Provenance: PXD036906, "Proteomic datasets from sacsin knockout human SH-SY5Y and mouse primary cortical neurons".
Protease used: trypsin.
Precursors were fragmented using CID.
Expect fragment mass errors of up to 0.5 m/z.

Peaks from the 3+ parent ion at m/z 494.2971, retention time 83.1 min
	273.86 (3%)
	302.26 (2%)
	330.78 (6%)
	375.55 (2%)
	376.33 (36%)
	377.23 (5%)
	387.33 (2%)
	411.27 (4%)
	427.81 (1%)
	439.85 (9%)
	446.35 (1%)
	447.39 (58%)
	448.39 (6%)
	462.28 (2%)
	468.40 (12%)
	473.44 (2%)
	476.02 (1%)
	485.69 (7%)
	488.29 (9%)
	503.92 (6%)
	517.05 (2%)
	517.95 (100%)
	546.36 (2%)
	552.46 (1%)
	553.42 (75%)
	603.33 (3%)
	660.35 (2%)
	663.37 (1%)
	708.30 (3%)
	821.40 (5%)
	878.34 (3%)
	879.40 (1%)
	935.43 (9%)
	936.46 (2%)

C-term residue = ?
Residue: lysine (K).

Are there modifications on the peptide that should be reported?
Yes. Mods: a TMT 6/10/11-plex tag on the N-terminus and a TMT 6/10/11-plex tag on K10.

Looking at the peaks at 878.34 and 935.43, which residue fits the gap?
The match is glycine (G): gap 57.09, residue mass 57.02.

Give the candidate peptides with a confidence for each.
(+229.16)-SDLYIGGVAK(+229.16)
Conf.: almost certain
Other candidates: none in contention

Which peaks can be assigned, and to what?
ion	m/z
b8^2	517.95
b9^2	553.42
y2	447.39
y1	376.33
b7^2	468.40
b6^2	439.85
b7	935.43
p-H2O^3	488.29
y2+i	448.39
y5^2	330.78
y1+i	377.23
b5	821.40
b5^2	411.27
y4	603.33
b4	708.30
y3^2	273.86
b6	878.34
y6^2	387.33
y5	660.35
y4^2	302.26
y3	546.36
y7	936.46
b6+i	879.40

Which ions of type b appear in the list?
b4, b5, b6, b7, b8 and b9.